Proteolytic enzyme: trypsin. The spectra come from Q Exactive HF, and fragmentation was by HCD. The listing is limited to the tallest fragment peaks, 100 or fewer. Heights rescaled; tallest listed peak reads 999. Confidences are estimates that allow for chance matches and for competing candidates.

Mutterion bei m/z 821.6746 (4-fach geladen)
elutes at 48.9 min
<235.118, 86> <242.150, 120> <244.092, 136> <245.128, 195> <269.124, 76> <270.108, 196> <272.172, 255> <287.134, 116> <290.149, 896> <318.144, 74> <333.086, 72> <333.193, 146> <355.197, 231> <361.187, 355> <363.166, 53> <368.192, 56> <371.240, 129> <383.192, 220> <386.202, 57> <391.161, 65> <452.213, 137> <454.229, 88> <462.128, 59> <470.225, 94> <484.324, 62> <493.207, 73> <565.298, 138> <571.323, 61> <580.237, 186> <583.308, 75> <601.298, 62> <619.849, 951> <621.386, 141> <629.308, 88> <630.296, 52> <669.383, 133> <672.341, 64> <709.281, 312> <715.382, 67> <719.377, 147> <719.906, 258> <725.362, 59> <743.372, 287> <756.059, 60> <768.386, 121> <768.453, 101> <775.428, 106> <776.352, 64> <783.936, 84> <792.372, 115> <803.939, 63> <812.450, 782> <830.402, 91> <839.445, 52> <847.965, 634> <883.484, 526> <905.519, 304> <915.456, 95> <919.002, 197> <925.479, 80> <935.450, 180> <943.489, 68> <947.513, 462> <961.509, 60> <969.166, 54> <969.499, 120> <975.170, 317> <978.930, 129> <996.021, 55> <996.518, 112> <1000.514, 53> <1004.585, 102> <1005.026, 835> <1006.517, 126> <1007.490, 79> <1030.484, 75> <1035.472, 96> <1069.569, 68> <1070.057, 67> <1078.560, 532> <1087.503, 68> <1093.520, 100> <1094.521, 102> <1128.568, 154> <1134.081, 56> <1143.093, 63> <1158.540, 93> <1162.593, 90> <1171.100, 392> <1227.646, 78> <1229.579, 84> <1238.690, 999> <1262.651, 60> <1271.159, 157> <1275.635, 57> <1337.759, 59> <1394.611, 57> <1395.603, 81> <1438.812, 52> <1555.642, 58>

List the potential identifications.
AAFAPDGISIGQFN(+0.98)GAAAGQTVPHVHFHIVPR, very strong

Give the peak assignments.
internal-PH (235.118), internal-N(+0.98)GA (244.092), internal-GQT-H2O (269.124), internal-PDG (270.108), y2 (272.172), internal-GQT (287.134), b3 (290.149), a4 (333.193), b4 (361.187), y3 (371.240), internal-PDGI (383.192), internal-SIGQ (386.202), internal-QFN(+0.98) (391.161), internal-PDGIS (470.225), y4 (484.324), y9²⁺ (571.323), internal-PDGISI (583.308), y10²⁺ (619.849), y5 (621.386), y11²⁺ (669.383), a8 (715.382), y20³⁺ (719.377), y12²⁺ (719.906), b8-H2O (725.362), b8 (743.372), y6 (768.453), y13-NH3²⁺ (775.428), y13²⁺ (783.936), y14-NH3²⁺ (803.939), y14²⁺ (812.450), b9 (830.402), y15-NH3²⁺ (839.445), y15²⁺ (847.965), y16²⁺ (883.484), y7 (905.519), y17²⁺ (919.002), b10-H2O (925.479), b10 (943.489), y18²⁺ (947.513), y28³⁺ (975.170), y19-H2O²⁺ (996.021), y19-NH3²⁺ (996.518), b11 (1000.514), y8 (1004.585), y19²⁺ (1005.026), y20²⁺ (1078.560), b12 (1128.568), y21-NH3²⁺ (1134.081), y22-NH3²⁺ (1162.593), y22²⁺ (1171.100), y23²⁺ (1227.646), y10 (1238.690), y24-NH3²⁺ (1262.651), y24²⁺ (1271.159), b13 (1275.635), y11 (1337.759), y12 (1438.812)

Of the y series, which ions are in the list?
y2, y3, y4, y5, y6, y7, y8, y9, y10, y11, y12, y13, y14, y15, y16, y17, y18, y19, y20, y22, y23, y24 and y28.

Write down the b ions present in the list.
b3, b4, b8, b9, b10, b11, b12 and b13.